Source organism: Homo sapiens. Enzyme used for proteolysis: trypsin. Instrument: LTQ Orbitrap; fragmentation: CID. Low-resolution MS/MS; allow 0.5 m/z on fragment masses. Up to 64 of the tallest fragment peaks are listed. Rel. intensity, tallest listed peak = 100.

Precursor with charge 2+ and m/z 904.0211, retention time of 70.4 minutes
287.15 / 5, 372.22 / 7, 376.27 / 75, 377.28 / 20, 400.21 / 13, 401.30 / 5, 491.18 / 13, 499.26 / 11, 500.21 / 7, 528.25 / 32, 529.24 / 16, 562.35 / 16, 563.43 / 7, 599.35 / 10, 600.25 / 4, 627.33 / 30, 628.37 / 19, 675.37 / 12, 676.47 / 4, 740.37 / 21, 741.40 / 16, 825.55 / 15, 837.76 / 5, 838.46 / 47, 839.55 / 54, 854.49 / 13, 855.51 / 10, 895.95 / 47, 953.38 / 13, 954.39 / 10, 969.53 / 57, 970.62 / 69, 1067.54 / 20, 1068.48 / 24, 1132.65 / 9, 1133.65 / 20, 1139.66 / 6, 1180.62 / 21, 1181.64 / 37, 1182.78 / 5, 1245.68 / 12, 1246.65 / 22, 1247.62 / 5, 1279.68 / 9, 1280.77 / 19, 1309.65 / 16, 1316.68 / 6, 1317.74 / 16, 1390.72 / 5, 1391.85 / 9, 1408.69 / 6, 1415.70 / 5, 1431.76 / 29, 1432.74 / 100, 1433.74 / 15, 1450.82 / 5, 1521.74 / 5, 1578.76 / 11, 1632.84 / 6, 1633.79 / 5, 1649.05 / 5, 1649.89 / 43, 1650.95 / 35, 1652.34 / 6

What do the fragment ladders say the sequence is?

The precursor has m/z 904.0211 and charge 2+, which gives a neutral mass of 1806.028 Da.

y ladder as read from the C-terminus, with water plus a proton (19.018) as the base:
y1 376.27: +357.25 = K(+229.16)
y2 491.18: +114.91 = D
y3 562.35: +71.17 = A
y4 675.37: +113.02 = L/I
y5 838.46: +163.09 = Y
y6 953.38: +114.92 = D
y7 1067.54: +114.16 = N
y8 1180.62: +113.08 = L/I
y9 1279.68: +99.06 = V
Intact peptide (MH+) less the final y ion: 527.35 = an unassigned stretch

b ladder as read from the N-terminus, with a proton (1.007) as the base:
b1 287.15: +286.14 = G with the terminal +229.16
b2 400.21: +113.06 = L/I
b3 528.25: +128.04 = Q
b4 627.33: +99.08 = V
b5 740.37: +113.04 = L/I
b6 854.49: +114.12 = N
b7 969.53: +115.04 = D
b8 1132.65: +163.12 = Y
b9 1245.68: +113.03 = L/I
b10 1316.68: +71.00 = A
b11 1431.76: +115.08 = D
Taking water and the last b ion from MH+ leaves 357.26 = K(+229.16)

With a calculated mass of 1806.029 Da, [TMT6plex]-GLQVLNDYLADK[TMT6plex] is the matched peptide. These steps cannot tell L from I.

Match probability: 99%
Assignments: 287.15 b1 | 372.22 a2 | 376.27 y1 | 377.28 y1 iso1 | 400.21 b2 | 401.30 b2 iso1 | 491.18 y2 | 528.25 b3 | 562.35 y3 | 563.43 y3 iso1 | 599.35 a4 | 627.33 b4 | 675.37 y4 | 676.47 y4 iso1 | 740.37 b5 | 838.46 y5 | 854.49 b6 | 895.95 precursor-NH3^2 | 953.38 y6 | 954.39 y6 iso1 | 969.53 b7 | 1067.54 y7 | 1132.65 b8 | 1180.62 y8 | 1245.68 b9 | 1279.68 y9 | 1316.68 b10 | 1390.72 y10-NH3 | 1431.76 b11